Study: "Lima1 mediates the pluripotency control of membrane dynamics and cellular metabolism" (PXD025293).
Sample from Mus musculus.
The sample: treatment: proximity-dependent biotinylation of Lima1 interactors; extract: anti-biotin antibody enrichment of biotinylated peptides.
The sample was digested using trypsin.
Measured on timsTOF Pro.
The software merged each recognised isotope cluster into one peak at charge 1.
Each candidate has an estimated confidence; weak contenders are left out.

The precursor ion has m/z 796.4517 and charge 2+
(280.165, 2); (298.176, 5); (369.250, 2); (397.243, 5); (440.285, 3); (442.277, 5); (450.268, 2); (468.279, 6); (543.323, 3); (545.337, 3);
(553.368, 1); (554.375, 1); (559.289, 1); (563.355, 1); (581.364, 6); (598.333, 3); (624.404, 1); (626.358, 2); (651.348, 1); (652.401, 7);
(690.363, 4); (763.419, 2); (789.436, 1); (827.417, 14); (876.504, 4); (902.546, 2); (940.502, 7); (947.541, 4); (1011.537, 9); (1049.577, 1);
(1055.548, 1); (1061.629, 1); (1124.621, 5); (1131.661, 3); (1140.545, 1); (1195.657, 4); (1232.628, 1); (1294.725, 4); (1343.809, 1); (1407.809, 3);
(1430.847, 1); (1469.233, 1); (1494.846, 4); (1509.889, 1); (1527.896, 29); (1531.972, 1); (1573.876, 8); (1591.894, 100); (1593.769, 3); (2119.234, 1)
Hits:
1. PSLVALALHM(ox)TPGLR (secure)
Precursor mass error: -1.7 ppm
Source protein: Dihydroxyacetone phosphate acyltransferase (Gnpat, P98192)
Species: Mus musculus
Precursor neutral mass: 1590.889 Da
Peak assignments:
442.277 y4
543.323 y5
690.363 y6
827.417 y7
940.502 y8
1011.537 y9
1124.621 y10
1195.657 y11
598.333 y11 2+
1294.725 y12
1407.809 y13
1494.846 y14
298.176 b3
397.243 b4
468.279 b5
581.364 b6
652.401 b7
902.546 b9
1049.577 b10
626.358 y6-CH4SO
763.419 y7-CH4SO
876.504 y8-CH4SO
947.541 y9-CH4SO
1131.661 y11-CH4SO
1343.809 y13-CH4SO
1430.847 y14-CH4SO
280.165 b3-H2O
450.268 b5-H2O
563.355 b6-H2O
369.250 a4
440.285 a5
553.368 a6
624.404 a7
1591.894 prec